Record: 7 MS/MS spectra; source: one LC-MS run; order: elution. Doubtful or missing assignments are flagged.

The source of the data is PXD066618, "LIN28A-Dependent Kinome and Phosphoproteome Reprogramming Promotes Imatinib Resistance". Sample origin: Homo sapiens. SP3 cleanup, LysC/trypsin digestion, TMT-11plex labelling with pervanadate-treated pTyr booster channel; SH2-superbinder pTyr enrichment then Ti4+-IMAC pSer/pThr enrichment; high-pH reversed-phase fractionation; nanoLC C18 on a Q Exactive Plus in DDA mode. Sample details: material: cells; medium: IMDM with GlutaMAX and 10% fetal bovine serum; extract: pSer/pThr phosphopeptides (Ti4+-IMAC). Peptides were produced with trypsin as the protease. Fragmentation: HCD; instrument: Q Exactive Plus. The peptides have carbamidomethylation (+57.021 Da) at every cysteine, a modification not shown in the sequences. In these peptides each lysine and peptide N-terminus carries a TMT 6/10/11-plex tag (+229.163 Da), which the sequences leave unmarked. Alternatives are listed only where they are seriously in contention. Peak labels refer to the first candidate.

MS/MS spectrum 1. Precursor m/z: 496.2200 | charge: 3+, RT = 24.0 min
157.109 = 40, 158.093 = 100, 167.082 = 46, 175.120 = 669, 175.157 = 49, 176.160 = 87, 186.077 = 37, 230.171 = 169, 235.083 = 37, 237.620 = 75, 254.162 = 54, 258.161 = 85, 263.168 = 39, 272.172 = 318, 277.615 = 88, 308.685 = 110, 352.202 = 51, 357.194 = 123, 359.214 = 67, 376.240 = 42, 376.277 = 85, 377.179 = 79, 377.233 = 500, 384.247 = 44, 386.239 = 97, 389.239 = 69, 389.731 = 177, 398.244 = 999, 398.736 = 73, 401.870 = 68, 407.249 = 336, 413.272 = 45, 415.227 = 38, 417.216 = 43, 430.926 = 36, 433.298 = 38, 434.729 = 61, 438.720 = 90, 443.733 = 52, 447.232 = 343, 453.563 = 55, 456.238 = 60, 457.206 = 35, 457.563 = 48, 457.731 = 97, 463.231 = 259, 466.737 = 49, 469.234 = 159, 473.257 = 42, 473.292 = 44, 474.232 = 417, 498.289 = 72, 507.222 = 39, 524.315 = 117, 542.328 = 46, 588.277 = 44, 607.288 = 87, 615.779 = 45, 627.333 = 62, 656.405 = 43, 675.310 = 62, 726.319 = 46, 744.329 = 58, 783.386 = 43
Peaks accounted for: {"175.120": "y1", "377.179": "y3", "474.232": "y4", "237.620": "y4^2", "588.277": "y5", "675.310": "y6", "359.214": "b1", "258.161": "b2^2", "157.109": "y1-H2O", "158.093": "y1-NH3", "457.206": "y4-NH3", "744.329": "y7-H3PO4", "498.289": "b2-NH3", "627.333": "b3-NH3", "357.194": "b4-H3PO4^2", "457.731": "b6-H3PO4^2", "607.288": "b9-H3PO4^2", "463.231": "precursor-H3PO4^3", "230.171": "intact tag"}
Proposed peptide: ERES[+79.9663]SNPSDR isolated at M+1, highly likely
Cleavages seen: 7 of 9; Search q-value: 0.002

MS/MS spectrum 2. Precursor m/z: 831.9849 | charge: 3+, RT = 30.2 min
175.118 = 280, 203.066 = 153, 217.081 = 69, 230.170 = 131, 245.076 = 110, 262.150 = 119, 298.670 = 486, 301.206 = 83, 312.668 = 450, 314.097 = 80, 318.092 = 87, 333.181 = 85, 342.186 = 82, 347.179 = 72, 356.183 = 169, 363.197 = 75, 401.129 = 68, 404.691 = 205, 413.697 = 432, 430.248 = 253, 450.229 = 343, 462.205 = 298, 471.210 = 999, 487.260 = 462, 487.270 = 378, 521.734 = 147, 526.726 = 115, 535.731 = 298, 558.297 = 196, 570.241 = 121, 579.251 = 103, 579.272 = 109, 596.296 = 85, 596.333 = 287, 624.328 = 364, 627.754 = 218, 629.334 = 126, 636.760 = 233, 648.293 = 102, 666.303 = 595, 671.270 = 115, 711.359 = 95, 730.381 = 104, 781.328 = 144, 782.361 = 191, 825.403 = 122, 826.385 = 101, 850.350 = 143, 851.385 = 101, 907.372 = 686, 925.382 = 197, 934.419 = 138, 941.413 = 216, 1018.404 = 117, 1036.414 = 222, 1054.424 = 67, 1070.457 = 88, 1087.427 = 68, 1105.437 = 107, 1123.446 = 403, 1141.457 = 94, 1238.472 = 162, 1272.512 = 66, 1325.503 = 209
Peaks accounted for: {"175.118": "y1", "262.150": "y2", "363.197": "y3", "450.229": "y4", "579.272": "y5", "666.303": "y6", "781.328": "y7", "925.382": "y9", "1054.424": "y10", "301.206": "b1", "430.248": "b2", "487.270": "b3", "624.328": "b4", "312.668": "b4^2", "711.359": "b5", "356.183": "b5^2", "826.385": "b6", "413.697": "b6^2", "941.413": "b7", "471.210": "b7^2", "1070.457": "b8", "535.731": "b8^2", "579.251": "b9^2", "1272.512": "b10", "636.760": "b10^2", "648.293": "y6-H2O", "850.350": "y8-H2O", "907.372": "y9-H2O", "1036.414": "y10-H2O", "1123.446": "y11-H3PO4", "1238.472": "y12-H3PO4", "1325.503": "y13-H3PO4", "347.179": "b5-H2O^2", "404.691": "b6-H2O^2", "462.205": "b7-H2O^2", "526.726": "b8-H2O^2", "570.241": "b9-H2O^2", "627.754": "b10-H2O^2", "671.270": "b11-H3PO4^2", "596.333": "a4", "203.066": "internal-SD", "217.081": "internal-ES", "245.076": "internal-DE", "318.092": "internal-SDD", "230.170": "intact tag"}
Proposed peptide: AEGHSDDESDS[+79.9663]EGSDSESTSR isolated at M+1, highly likely; else AEGHSDDESDSEGS[+79.9663]DSESTSR isolated at M+1, less likely
The site of the modification is ambiguous.
Cleavages seen: 19 of 20; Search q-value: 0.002

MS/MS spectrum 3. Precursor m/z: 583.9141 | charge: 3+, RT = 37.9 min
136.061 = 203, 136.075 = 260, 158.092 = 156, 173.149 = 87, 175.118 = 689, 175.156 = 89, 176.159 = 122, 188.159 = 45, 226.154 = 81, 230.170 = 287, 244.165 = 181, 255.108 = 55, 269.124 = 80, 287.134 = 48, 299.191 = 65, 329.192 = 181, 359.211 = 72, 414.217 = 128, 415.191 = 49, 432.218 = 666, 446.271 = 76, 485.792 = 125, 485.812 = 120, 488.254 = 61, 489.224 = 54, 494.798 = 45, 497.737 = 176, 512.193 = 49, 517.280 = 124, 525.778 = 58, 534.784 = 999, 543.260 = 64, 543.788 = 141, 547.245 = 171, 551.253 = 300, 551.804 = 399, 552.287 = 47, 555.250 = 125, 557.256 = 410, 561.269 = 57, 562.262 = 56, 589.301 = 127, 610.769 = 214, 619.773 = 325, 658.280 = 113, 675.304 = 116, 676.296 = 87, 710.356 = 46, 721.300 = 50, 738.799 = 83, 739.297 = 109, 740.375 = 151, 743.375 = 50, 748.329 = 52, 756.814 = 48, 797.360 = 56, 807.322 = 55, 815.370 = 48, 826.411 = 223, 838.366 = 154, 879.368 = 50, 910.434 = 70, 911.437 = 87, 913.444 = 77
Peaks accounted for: {"175.118": "y1", "432.218": "y4", "547.245": "y5", "675.304": "y6", "561.269": "b3", "676.296": "b4", "158.092": "y1-NH3", "287.134": "y2-NH3", "415.191": "y4-NH3", "414.217": "b2-H2O", "543.260": "b3-H2O", "658.280": "b4-H2O", "815.370": "b5-NH3", "551.253": "precursor-H3PO4^3", "136.075": "imm. Y", "230.170": "intact tag"}
Proposed peptide: SDEDRY[+79.9663]QN[+0.9840]GAER, less likely

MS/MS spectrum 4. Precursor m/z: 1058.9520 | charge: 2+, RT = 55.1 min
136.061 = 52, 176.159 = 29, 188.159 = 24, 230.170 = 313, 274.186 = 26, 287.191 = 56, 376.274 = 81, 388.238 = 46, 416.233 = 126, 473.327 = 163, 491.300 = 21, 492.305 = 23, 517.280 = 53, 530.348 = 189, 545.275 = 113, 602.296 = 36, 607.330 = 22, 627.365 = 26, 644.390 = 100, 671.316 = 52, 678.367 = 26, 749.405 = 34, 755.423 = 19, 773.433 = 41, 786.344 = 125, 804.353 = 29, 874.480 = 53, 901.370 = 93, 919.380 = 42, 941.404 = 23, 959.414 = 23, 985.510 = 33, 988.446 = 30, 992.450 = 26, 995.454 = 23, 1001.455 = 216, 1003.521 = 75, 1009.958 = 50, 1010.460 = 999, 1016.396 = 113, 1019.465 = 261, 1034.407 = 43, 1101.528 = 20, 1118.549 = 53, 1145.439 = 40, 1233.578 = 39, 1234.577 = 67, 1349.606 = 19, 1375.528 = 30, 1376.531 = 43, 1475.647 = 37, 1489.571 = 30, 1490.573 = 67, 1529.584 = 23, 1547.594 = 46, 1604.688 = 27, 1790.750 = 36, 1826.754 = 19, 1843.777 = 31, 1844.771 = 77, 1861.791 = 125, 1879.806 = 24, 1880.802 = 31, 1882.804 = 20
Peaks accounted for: {"376.274": "y1", "473.327": "y2", "530.348": "y3", "644.390": "y4", "773.433": "y5", "874.480": "y6", "1003.521": "y7", "1118.549": "y8", "1233.578": "y9", "287.191": "b1", "416.233": "b2", "545.275": "b3", "602.296": "b4", "627.365": "y4-NH3", "755.423": "y5-H2O", "985.510": "y7-H2O", "1101.528": "y8-NH3", "671.316": "b5-H3PO4", "786.344": "b6-H3PO4", "901.370": "b7-H3PO4", "1016.396": "b8-H3PO4", "1145.439": "b9-H3PO4", "1375.528": "b11-H3PO4", "1489.571": "b12-H3PO4", "388.238": "a2", "517.280": "a3", "1009.958": "precursor-H3PO4^2", "230.170": "intact tag", "1376.531": "b11-H3PO4 iso1"}
Proposed peptide: GEEGS[+79.9663]DDDETENGPK, almost certain
Error: +0.3 ppm; Cleavages seen: 13 of 14; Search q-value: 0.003

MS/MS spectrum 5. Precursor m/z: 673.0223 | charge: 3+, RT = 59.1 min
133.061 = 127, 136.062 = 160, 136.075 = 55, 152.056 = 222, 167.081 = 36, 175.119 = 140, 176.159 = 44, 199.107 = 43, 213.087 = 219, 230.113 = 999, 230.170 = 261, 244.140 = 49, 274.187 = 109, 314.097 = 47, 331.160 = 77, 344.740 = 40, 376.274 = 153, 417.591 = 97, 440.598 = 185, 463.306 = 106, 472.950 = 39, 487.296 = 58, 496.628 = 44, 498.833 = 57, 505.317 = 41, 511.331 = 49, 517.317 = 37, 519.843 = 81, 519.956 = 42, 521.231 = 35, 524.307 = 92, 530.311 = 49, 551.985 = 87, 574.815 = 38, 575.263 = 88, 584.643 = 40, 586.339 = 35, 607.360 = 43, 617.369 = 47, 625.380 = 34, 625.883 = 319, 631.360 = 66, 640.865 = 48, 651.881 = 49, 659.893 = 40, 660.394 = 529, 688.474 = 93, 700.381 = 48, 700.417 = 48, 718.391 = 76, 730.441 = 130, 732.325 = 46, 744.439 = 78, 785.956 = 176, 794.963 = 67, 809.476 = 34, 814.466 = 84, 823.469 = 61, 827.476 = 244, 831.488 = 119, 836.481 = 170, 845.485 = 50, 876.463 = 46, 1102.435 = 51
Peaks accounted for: {"133.061": "y1", "230.113": "y2", "331.160": "y3", "688.474": "b2", "344.740": "b2^2", "519.843": "b5^2", "625.883": "b7^2", "213.087": "y2-NH3", "511.331": "b5-NH3^2", "617.369": "b7-NH3^2", "660.394": "b8-H3PO4^2", "700.381": "b8-H2O^2", "744.439": "b10-H3PO4^2", "794.963": "b11-H3PO4^2", "845.485": "b12-H3PO4^2", "199.107": "internal-TP", "230.170": "intact tag"}
Proposed peptide: TKPPRPDS[+79.9663]PATTPN, more likely than not

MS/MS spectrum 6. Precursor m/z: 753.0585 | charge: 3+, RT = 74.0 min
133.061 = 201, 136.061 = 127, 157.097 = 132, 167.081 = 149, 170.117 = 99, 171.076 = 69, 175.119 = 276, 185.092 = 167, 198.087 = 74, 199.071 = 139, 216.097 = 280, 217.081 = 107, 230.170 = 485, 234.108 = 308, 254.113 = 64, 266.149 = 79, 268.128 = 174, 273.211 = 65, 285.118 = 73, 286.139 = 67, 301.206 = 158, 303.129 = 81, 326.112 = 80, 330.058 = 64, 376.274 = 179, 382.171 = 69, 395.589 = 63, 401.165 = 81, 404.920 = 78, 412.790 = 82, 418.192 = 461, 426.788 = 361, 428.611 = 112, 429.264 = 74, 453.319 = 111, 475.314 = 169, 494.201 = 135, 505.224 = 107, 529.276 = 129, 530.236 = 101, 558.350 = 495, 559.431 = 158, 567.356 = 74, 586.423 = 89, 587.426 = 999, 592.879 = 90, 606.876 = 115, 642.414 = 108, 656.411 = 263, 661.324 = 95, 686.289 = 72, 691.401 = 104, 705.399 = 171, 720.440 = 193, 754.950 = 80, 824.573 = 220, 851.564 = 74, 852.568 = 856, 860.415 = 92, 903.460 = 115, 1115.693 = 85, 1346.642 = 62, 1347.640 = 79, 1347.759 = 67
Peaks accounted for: {"133.061": "y1", "234.108": "y2", "418.192": "y4", "505.224": "y5", "587.426": "b1", "852.568": "b4", "426.788": "b4^2", "475.314": "b5^2", "705.399": "b9^2", "216.097": "y2-H2O", "217.081": "y2-NH3", "303.129": "y3-H2O", "401.165": "y4-NH3", "1115.693": "b7-H3PO4", "558.350": "b7-H3PO4^2", "606.876": "b8-H3PO4^2", "656.411": "b9-H3PO4^2", "720.440": "b10-H3PO4^2", "559.431": "a1", "824.573": "a4", "157.097": "internal-SP-CO", "167.081": "internal-SP-H2O", "185.092": "internal-SP", "266.149": "internal-PPA", "268.128": "internal-PST-H2O", "286.139": "internal-PST", "686.289": "internal-PPS[+79.9663]PVQ", "230.170": "intact tag"}
Proposed peptide: KPPAPPS[+79.9663]PVQSQSPSTN, almost certain
Error: -0.9 ppm; Cleavages seen: 8 of 16; Termini: one end was not made by the enzyme

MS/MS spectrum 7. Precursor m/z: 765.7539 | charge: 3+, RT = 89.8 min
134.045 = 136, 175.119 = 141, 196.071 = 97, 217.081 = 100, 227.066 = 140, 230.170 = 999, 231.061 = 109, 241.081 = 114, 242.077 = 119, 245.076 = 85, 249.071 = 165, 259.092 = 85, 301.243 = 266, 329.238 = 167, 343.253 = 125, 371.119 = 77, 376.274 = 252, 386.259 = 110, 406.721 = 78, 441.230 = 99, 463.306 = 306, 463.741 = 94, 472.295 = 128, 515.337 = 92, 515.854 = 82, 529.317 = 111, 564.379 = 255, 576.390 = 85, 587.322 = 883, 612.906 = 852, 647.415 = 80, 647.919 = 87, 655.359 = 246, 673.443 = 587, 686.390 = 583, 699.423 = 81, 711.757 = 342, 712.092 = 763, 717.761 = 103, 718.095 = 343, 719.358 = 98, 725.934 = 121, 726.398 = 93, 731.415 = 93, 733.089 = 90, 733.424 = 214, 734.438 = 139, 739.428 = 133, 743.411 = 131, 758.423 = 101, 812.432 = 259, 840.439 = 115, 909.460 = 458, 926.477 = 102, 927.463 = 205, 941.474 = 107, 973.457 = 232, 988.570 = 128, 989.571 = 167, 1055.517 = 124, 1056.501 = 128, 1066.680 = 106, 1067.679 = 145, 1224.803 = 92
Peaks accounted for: {"376.274": "y1", "463.306": "y2", "576.390": "y3", "673.443": "y4", "515.854": "y5^2", "564.379": "y6^2", "1224.803": "y7", "612.906": "y7^2", "329.238": "b1", "386.259": "b2", "719.358": "b5", "647.415": "y8-H3PO4^2", "655.359": "b5-CH4SO", "726.398": "b6-CH4SO", "840.439": "b7-CH4SO", "973.457": "b8-H3PO4", "301.243": "a1", "733.089": "precursor-H3PO4^3", "230.170": "intact tag", "647.919": "y8-H3PO4^2 iso1", "733.424": "precursor-H3PO4^3 iso1"}
Proposed peptide: VGM[+15.9949]ADANS[+79.9663]PPKPLSK, almost certain
Error: +3.7 ppm; Cleavages seen: 10 of 14; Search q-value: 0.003